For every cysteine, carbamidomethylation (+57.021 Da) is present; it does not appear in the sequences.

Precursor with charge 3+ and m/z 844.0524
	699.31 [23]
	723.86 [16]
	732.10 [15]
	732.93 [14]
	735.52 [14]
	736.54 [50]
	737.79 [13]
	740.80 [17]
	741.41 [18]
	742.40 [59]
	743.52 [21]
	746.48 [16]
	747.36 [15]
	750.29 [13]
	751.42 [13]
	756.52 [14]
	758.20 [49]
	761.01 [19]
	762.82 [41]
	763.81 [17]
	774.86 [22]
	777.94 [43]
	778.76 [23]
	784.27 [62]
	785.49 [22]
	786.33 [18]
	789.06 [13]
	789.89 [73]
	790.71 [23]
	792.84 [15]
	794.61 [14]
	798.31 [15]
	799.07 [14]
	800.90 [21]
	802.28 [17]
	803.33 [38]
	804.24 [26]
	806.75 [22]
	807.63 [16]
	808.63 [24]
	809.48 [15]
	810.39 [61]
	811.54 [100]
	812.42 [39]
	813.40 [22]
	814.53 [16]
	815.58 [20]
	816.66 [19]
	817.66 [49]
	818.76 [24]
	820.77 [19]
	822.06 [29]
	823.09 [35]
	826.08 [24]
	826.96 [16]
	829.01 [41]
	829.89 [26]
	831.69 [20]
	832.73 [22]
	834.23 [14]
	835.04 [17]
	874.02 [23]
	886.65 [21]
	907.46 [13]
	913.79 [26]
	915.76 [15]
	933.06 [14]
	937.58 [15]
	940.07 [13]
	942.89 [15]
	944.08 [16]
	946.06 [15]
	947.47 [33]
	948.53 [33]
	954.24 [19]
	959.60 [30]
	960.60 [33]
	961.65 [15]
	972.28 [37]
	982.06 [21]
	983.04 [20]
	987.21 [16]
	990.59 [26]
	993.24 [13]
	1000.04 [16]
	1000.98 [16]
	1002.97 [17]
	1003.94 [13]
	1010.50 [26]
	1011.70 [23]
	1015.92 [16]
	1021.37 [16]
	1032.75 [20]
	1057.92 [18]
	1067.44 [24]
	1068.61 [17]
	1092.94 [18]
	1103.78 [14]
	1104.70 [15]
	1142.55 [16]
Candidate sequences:
1. MDGLEEAHGM(+15.99)SAAM(+15.99)GPEPVVQSVR (favoured)
2. M(+15.99)DGLEEAHGMSAAM(+15.99)GPEPVVQSVR (outside chance)
The site of the modification is ambiguous.
Source protein: Inter-alpha-trypsin inhibitor heavy chain H5 (ITIH5, Q86UX2)
Peak identities under the best match: 784.27 = y7 | 972.28 = b19²⁺ | 1010.50 = y9 | 1067.44 = y10 | 874.02 = b17²⁺ | 1068.61 = y10 isotope

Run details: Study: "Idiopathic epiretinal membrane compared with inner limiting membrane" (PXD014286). The sample originates from Homo sapiens. For digestion, trypsin was used. The spectra come from Orbitrap Fusion, and fragmentation was by CID. Fragment masses are of low resolution, good to about 0.5 m/z.